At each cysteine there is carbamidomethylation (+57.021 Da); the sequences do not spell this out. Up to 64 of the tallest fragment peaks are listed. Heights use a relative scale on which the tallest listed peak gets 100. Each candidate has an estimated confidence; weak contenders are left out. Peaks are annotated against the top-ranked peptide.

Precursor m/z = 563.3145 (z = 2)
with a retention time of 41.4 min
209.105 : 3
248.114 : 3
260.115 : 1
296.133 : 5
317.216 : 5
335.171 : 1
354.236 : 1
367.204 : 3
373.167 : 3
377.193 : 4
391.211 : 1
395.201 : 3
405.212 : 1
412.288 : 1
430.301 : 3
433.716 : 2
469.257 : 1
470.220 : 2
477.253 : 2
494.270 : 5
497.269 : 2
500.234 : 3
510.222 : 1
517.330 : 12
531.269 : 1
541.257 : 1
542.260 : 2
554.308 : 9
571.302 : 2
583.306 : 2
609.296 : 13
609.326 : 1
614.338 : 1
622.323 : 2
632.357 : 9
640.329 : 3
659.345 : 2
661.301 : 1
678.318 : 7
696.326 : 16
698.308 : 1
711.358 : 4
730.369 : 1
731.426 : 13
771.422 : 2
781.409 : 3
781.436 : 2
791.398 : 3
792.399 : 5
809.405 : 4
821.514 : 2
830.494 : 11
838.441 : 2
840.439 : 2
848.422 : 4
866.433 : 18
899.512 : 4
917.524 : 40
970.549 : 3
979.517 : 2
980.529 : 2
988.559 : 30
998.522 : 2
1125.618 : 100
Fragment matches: 209.105 = b2, 296.133 = b3, 317.216 = y3, 367.204 = a4, 373.167 = internal-DSLG, 377.193 = b4-H2O, 395.201 = b4, 405.212 = b8++, 412.288 = y4-H2O, 430.301 = y4, 433.716 = b9++, 494.270 = b5, 517.330 = y5, 554.308 = precursor-H2O++, 609.296 = b6, 632.357 = y6, 678.318 = b7-H2O, 696.326 = b7, 731.426 = y7, 791.398 = b8-H2O, 809.405 = b8, 830.494 = y8, 838.441 = a9, 848.422 = b9-H2O, 866.433 = b9, 899.512 = y9-H2O, 917.524 = y9, 970.549 = y10-H2O, 979.517 = b10, 980.529 = b10 isotope, 988.559 = y10, 1125.618 = precursor
Proposed sequence: HASVVDSLGLK
Probability correct: 99%
Modifications: none; Precursor mass error: -4.0 ppm; Matched intensity: 85%; Observed mass: 1124.614 Da; Termini: one end was not made by the enzyme

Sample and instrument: Sample organism: Bos taurus. The sample: strain: Holstein (donor dams); material: pooled embryos; setting: developed in vivo; time: 8-12 cell stage. Protein cleavage by trypsin. The instrument was timsTOF Pro.